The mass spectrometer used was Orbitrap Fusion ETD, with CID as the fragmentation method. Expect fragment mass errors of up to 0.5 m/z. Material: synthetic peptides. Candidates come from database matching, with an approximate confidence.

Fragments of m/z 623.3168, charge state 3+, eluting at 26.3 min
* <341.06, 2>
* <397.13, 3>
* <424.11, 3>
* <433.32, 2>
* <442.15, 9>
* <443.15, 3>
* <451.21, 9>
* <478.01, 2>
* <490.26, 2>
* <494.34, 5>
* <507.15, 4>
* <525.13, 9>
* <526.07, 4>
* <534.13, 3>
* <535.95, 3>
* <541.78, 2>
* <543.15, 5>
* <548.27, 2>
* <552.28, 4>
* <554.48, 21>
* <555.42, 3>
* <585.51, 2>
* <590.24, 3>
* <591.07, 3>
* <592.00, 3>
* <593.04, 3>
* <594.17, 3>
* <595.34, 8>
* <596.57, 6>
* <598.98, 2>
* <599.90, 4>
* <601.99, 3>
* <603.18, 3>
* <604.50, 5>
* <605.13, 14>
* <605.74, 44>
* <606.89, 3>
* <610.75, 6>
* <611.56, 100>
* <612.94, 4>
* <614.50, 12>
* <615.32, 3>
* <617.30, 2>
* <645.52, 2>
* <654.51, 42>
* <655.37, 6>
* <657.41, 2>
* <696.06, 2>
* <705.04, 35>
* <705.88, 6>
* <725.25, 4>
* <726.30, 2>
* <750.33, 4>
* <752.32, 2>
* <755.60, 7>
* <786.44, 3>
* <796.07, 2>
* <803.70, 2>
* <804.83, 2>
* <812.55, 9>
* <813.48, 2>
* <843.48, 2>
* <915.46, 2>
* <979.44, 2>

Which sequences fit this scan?
- EDNTTSIKTQM[Oxidation]ELTIK [99%]

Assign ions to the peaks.
442.15 = b4-H2O, 490.26 = y8²⁺, 554.48 = y9²⁺, 654.51 = y11²⁺, 705.04 = y12²⁺, 750.33 = y6, 755.60 = y13²⁺, 812.55 = y14²⁺, 979.44 = y8

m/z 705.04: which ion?
m/z 705.04 = y12²⁺; the last 12 residues (TSIKTQMELTIK), charge 2+.

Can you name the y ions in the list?
y6, y8, y9, y11, y12, y13 and y14.